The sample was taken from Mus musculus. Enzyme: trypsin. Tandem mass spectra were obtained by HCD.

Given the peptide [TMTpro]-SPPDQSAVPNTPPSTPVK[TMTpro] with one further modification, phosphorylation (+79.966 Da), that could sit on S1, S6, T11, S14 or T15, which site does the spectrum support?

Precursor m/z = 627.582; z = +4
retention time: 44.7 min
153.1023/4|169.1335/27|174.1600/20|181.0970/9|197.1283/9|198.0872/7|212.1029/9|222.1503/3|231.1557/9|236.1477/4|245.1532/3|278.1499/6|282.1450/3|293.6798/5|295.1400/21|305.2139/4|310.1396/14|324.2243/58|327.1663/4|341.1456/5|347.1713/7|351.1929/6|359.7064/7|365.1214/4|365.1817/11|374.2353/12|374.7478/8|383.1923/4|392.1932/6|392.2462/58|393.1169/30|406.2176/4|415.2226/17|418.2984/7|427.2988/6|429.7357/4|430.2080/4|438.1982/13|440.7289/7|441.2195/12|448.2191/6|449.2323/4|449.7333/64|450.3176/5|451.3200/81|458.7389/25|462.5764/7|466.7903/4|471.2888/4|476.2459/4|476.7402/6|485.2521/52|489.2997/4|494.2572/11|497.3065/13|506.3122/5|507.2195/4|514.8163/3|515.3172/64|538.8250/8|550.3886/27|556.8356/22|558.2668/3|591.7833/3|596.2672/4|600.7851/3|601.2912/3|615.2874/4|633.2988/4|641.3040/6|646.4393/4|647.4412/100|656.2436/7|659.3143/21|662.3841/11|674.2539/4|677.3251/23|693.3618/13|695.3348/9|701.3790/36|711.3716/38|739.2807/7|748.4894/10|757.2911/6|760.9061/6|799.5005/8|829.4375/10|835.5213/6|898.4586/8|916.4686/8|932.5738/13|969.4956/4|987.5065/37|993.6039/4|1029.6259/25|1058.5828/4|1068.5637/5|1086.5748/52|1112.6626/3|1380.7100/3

Supporting ion data: y7^2 at 515.3172, y6 at 932.5738 and y7 at 1029.6259. Fit: T11, not S14. y7^2 at 515.3172, y6 at 932.5738 and y7 at 1029.6259: consistent with T11, not with T15. The assignment to T11 agrees with y10^2 at 711.3716, b7 at 987.5065 and b8 at 1086.5748, while the assignment to S6 does not. Localized to T11: [TMTpro]-SPPDQSAVPNT[Phospho]PPSTPVK[TMTpro].

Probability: 0.99
Annotated peaks: y1 +K[TMTpro] 451.3200, y2 +V 550.3886, y3 +P 647.4412, y3^2 324.2243, y4 +T 748.4894, y4^2 374.7478, y5 +S 835.5213, y6 +P 932.5738, y6^2 466.7903, y7 +P 1029.6259, y7^2 515.3172, y10^2 +PNT[Phospho] 711.3716, y11^2 +V 760.9061, b1 +[TMTpro]-S 392.2462, b2 +P 489.2997, b4 +PD 701.3790, b5 +Q 829.4375, b6 +S 916.4686, b7 +A 987.5065, b8 +V 1086.5748, y7-H2O^2 506.3122, y8-H3PO4 1112.6626, y8-H3PO4^2 556.8356, y10-H3PO4^2 662.3841, b2-H2O 471.2888, b6-H2O 898.4586, b7-H2O 969.4956, b8-H2O 1068.5637, b11-H3PO4 1380.7100, a8 1058.5828, VP-CO internal 169.1335, VP internal 197.1283, PN internal 212.1029, PPS internal 282.1450, PPD internal 310.1396, PDQ internal 341.1456, PPST internal 383.1923, PNT[Phospho] internal 393.1169, PPDQ internal 438.1982, PPDQSA internal 596.2672, PNT[Phospho]PPS internal 674.2539, cleaved tag 305.2139